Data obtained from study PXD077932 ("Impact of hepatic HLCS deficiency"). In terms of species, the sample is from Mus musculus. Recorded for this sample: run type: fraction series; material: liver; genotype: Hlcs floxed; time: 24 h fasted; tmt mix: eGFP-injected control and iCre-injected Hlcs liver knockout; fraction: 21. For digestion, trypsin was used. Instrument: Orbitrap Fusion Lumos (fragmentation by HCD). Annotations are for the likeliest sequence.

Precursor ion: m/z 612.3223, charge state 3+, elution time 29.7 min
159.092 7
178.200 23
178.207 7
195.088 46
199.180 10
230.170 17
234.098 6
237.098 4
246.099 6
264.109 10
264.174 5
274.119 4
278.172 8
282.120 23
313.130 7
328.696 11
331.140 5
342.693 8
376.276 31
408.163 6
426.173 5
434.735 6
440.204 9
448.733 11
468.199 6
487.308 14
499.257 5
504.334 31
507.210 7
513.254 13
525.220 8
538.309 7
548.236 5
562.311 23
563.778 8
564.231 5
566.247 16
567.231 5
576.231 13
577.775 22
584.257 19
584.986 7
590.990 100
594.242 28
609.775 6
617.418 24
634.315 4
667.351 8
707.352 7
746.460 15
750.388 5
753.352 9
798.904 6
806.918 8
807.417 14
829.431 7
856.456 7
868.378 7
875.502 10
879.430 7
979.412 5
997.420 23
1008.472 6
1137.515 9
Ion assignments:
376.276  y1+ +K(tmt)
504.334  y2+ +Q
617.418  y3+ +L
746.460  y4+ +E
875.502  y5+ +E
278.172  b4++
342.693  b5++ +E
609.775  b9++
487.308  y2-NH3+
538.309  b4-NH3+
667.351  b5-NH3+
590.990  p-CH4SO+++
230.170  tag ion
Suggested sequence: RRIEEM(ox)EEELQK(tmt) (confidence 0.99)
Modifications: oxidation on M6 and a TMT 6/10/11-plex tag on K12 | Calculated mass: 1833.9458 Da | Precursor error: -0.4 ppm | Matched intensity: 35% | Backbone bonds with an ion: 7 of 11 | Source protein: Transport and Golgi organization protein 1 homolog (Mia3, Q8BI84) | Protein's organism: Mus musculus